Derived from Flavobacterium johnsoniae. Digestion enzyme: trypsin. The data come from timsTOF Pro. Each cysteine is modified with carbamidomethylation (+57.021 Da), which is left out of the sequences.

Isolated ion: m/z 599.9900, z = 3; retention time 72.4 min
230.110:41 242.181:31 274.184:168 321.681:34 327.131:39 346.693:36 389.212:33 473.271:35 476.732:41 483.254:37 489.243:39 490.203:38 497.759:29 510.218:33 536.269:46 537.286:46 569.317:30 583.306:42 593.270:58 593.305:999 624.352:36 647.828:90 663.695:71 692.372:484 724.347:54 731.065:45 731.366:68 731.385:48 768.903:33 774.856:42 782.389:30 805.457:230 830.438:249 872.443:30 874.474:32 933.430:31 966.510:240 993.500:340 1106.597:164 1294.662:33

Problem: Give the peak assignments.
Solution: [(274.184, "y2 +VR"), (389.212, "y3 +D"), (593.305, "y5 +GF"), (692.372, "y6 +V"), (346.693, "y6^2+"), (805.457, "y7 +L"), (1294.662, "y11"), (647.828, "y11^2+"), (830.438, "b7"), (993.500, "b8 +Y"), (1106.597, "b9 +L"), (327.131, "internal PND")]

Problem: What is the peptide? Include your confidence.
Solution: YVLKPNDYLVGFDVR, probability 99%

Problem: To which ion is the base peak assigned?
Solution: The peak at m/z 593.305 belongs to y5, i.e. the last 5 residues (GFDVR), charge 1+.